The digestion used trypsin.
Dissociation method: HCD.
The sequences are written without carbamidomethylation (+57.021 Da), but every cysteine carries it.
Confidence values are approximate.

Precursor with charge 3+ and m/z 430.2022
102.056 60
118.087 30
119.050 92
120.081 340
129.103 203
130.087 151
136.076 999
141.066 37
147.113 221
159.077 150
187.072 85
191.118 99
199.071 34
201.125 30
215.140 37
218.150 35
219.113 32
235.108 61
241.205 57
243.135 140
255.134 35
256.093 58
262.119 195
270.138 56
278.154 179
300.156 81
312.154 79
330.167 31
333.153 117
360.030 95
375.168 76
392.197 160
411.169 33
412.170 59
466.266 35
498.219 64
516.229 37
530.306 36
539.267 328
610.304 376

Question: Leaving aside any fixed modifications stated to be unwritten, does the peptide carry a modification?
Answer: Modified: yes (deamidation on N1).

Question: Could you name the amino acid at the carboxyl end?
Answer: That is lysine (K).

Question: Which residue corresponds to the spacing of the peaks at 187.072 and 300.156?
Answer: The residue matching the gap of 113.084 is leucine or isoleucine (L/I), residue mass 113.084.

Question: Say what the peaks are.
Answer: 102.056 -> imm E, 120.081 -> imm F, 129.103 -> y1-H2O+, 130.087 -> y1-NH3+, 136.076 -> imm Y, 147.113 -> y1+, 159.077 -> a2+, 187.072 -> b2+, 191.118 -> internal AF-CO, 215.140 -> internal LE-CO, 219.113 -> internal AF, 235.108 -> internal YA, 243.135 -> internal LE, 262.119 -> internal FN, 270.138 -> y4++, 278.154 -> y2+, 300.156 -> b3+, 312.154 -> internal LES-H2O, 330.167 -> internal LES, 375.168 -> y3-NH3+, 392.197 -> y3+, 412.170 -> b4-NH3+, 498.219 -> b5-H2O+, 516.229 -> b5+, 539.267 -> y4+, 610.304 -> y5+

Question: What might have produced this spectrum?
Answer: N[Deamidated]ALESYAFNMK
Confidence: firm